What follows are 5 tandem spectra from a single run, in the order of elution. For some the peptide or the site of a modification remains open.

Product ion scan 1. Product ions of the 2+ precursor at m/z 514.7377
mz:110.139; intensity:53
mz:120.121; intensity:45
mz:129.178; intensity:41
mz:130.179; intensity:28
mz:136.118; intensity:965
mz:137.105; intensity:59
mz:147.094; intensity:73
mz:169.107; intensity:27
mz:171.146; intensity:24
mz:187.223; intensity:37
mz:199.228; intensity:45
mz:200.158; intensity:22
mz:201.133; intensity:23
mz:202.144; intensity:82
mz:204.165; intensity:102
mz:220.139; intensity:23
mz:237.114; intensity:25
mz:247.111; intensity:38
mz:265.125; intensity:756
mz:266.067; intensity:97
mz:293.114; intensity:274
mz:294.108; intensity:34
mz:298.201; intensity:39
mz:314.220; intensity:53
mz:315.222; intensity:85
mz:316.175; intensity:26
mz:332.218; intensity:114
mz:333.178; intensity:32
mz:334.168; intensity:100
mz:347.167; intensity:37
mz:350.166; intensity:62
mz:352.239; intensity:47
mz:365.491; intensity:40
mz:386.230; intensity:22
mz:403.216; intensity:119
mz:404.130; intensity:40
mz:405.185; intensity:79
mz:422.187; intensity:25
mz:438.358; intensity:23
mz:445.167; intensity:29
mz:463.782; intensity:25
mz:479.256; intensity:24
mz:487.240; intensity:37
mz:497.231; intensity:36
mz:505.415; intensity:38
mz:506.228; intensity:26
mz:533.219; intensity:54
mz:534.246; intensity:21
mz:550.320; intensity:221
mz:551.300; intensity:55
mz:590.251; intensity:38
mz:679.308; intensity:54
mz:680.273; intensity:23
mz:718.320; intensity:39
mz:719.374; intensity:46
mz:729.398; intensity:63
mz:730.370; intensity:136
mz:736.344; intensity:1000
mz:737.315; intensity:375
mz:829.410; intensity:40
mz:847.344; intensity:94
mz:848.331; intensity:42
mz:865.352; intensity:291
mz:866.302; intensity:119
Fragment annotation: b2+ = 293.11 | b8-NH3+ = 865.35 | precursor-NH3++ = 506.23
Putative IDs:
  YEGEFAQGK (60%)

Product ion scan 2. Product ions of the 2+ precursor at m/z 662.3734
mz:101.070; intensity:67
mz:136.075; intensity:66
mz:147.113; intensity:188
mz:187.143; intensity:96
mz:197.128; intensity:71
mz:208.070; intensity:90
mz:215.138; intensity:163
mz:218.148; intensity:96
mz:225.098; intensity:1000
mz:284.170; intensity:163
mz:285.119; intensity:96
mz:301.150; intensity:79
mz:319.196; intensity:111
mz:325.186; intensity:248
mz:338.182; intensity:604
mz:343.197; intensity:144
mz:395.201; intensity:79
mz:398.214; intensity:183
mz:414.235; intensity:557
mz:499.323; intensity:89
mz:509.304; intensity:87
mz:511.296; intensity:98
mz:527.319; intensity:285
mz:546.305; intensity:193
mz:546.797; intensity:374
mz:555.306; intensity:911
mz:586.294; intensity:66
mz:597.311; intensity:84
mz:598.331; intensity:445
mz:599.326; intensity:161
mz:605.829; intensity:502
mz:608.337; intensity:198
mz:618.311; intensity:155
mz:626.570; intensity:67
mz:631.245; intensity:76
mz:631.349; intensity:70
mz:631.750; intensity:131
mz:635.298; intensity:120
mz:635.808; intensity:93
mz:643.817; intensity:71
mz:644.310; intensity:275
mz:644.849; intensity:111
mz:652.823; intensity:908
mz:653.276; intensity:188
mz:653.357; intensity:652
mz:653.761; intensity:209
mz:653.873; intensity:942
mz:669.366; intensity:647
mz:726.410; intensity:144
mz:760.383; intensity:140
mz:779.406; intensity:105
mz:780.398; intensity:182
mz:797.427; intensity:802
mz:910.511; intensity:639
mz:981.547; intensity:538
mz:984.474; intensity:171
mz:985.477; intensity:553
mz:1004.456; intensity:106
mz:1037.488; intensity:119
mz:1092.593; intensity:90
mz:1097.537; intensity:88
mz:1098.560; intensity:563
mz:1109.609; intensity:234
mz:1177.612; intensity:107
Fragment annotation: y1+ = 147.11 | y2+ = 284.17 | y3+ = 398.21 | y4+ = 511.30 | y5+ = 598.33 | y6+ = 669.37 | y7+ = 797.43 | y8+ = 910.51 | y9+ = 981.55 | y10+ = 1109.61 | y10++ = 555.31 | y11++ = 605.83 | b2+ = 215.14 | b3+ = 343.20 | b4+ = 414.24 | b5+ = 527.32 | b7+ = 726.41 | b11+ = 1177.61 | y7-H2O+ = 779.41 | y7-NH3+ = 780.40 | y10-NH3+ = 1092.59 | y10-H2O++ = 546.31 | y10-NH3++ = 546.80 | y11-NH3++ = 597.31 | b2-H2O+ = 197.13 | b3-H2O+ = 325.19 | b5-H2O+ = 509.30 | a2+ = 187.14 | a5+ = 499.32 | precursor-H2O++ = 653.36 | int TQA = 301.15 | imm(Q) = 101.07
Putative IDs:
  LTQALQASLNHK (99%)

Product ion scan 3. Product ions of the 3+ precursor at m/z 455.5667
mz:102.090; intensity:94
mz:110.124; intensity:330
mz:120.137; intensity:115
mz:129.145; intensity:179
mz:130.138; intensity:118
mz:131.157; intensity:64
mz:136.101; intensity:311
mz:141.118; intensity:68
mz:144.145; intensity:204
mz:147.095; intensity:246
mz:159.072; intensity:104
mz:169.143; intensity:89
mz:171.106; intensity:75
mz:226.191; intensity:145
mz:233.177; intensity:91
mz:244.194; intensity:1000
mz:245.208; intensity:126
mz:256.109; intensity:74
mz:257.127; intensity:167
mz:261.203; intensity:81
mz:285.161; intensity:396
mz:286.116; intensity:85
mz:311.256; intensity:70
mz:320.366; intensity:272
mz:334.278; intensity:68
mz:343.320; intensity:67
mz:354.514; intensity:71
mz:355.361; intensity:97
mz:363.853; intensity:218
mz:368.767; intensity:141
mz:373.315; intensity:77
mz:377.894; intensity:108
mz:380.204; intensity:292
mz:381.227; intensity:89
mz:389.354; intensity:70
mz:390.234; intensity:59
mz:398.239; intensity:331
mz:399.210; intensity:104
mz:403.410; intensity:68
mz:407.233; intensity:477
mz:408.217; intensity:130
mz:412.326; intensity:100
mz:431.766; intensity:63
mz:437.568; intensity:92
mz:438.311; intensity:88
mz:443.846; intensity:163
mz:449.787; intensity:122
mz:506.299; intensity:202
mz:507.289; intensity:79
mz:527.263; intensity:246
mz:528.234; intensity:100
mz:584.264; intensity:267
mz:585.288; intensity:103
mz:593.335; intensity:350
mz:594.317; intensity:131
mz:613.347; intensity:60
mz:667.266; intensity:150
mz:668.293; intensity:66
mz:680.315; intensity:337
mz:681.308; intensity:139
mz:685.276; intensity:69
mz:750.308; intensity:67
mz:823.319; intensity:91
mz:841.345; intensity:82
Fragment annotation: y3+ = 407.23 | y4+ = 506.30 | y5+ = 593.34 | b4+ = 527.26 | b3-H2O+ = 380.20
Putative IDs:
  HFLEGTSSVYPK (90%)

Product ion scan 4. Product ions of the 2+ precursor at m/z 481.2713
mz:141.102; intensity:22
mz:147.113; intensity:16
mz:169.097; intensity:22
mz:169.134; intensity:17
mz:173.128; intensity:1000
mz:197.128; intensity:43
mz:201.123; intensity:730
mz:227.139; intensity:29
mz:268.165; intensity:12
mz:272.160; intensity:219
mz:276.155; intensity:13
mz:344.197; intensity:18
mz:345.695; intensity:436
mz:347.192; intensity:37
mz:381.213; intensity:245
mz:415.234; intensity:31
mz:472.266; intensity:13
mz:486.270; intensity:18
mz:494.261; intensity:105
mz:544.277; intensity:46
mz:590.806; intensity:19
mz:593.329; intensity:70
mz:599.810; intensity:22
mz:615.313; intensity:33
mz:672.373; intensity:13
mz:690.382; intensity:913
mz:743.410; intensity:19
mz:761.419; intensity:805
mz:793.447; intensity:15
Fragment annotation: y1+ = 147.11 | y2+ = 276.16 | y3+ = 347.19 | y4+ = 494.26 | y5+ = 593.33 | y6+ = 690.38 | y6++ = 345.70 | y7+ = 761.42 | y7++ = 381.21 | b2+ = 201.12 | b3+ = 272.16 | y6-H2O+ = 672.37 | y7-H2O+ = 743.41 | a2+ = 173.13 | precursor-H2O++ = 472.27 | int AP-CO = 141.10 | int AP = 169.10 | int PV-CO = 169.13 | int PV = 197.13 | int APV = 268.17 | int PVF = 344.20 | int APVF = 415.23 | int PVFAE = 544.28
Putative IDs:
  SLAPVFAEK (99%)

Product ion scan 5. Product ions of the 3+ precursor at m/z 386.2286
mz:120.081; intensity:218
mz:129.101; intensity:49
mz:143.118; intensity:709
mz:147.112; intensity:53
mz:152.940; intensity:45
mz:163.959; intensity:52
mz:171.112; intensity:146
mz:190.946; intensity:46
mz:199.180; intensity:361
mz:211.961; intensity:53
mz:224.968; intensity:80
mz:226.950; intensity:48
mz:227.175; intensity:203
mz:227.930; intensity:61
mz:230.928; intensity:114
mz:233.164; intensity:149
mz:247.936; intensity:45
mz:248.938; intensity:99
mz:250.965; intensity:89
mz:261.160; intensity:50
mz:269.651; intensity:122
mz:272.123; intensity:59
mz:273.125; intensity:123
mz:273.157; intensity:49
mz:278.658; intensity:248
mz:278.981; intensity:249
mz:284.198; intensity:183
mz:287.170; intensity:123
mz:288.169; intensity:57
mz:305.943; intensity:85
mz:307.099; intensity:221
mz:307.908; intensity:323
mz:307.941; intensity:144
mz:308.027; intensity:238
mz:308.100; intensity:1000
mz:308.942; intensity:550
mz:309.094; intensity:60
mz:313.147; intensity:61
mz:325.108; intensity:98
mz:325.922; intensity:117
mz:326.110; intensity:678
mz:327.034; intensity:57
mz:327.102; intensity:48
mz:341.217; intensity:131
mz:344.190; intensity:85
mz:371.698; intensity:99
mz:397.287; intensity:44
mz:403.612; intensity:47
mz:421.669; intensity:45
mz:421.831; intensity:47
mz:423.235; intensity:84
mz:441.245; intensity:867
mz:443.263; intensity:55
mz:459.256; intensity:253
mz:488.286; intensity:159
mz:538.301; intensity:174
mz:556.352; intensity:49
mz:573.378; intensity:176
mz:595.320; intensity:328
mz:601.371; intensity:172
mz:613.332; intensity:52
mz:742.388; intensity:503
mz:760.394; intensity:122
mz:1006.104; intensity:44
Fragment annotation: y1+ = 147.11 | y5+ = 459.26 | y6++ = 278.66 | y7+ = 613.33 | y8+ = 760.39 | b2+ = 171.11 | b3+ = 284.20 | b4+ = 397.29 | b6+ = 601.37 | y1-H2O+ = 129.10 | y3-H2O+ = 287.17 | y4-H2O+ = 344.19 | y5-H2O+ = 441.25 | y6-H2O+ = 538.30 | y6-H2O++ = 269.65 | y7-H2O+ = 595.32 | y8-H2O+ = 742.39 | y8-H2O++ = 371.70 | a2+ = 143.12 | a6+ = 573.38 | int IL-CO = 199.18 | int IL = 227.18 | int LF-CO = 233.16 | int LF = 261.16 | imm(F) = 120.08
Putative IDs:
  GILLFGPPGTGK (99%)

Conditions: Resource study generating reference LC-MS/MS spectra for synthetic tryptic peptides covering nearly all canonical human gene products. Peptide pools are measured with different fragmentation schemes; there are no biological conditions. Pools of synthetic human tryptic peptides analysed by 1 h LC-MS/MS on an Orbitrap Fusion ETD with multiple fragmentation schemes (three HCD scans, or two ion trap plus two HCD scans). The sample: run type: standard. Peptide fragmentation: HCD. Sample: chemically synthesised peptides.